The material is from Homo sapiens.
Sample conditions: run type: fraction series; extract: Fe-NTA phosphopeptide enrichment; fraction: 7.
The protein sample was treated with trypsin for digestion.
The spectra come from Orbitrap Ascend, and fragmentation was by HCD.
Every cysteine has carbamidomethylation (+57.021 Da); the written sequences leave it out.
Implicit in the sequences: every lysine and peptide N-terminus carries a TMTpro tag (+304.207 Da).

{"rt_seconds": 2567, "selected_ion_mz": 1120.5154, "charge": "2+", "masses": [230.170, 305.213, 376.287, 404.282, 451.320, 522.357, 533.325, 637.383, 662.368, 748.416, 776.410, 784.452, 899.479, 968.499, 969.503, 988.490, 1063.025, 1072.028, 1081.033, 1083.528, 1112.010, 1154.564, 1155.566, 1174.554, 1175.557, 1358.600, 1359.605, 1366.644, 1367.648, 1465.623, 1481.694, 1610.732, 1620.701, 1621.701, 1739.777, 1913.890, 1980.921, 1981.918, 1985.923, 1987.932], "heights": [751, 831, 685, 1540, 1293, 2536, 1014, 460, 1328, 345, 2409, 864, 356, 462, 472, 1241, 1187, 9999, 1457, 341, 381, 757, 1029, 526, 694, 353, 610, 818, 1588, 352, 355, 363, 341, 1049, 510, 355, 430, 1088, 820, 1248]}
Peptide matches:
- VEENPDADS[+79.9663]DFDAK [near certain, 99%]
Modified residues: phosphorylation on S9
Precursor mass error: -0.7 ppm
Cleavages seen: 11 of 13
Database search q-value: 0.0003
Species: Homo sapiens
Neutral mass: 2239.016 Da
Fragment annotation: cleaved tag at 305.213; a1 at 376.287; b1 at 404.282; y1 at 451.320; y2 at 522.357; b2 at 533.325; y3 at 637.383; b3 at 662.368; a4 at 748.416; b4 at 776.410; y4 at 784.452; y5 at 899.479; y6-H3PO4 at 968.499; y6-H3PO4 isotope at 969.503; b6 at 988.490; y7-H3PO4 at 1083.528; parent-NH3 2+ at 1112.010; y8-H3PO4 at 1154.564; y8-H3PO4 isotope at 1155.566; b8 at 1174.554; b8 isotope at 1175.557; b10-H3PO4 at 1358.600; y10-H3PO4 at 1366.644; b12-H3PO4 at 1620.701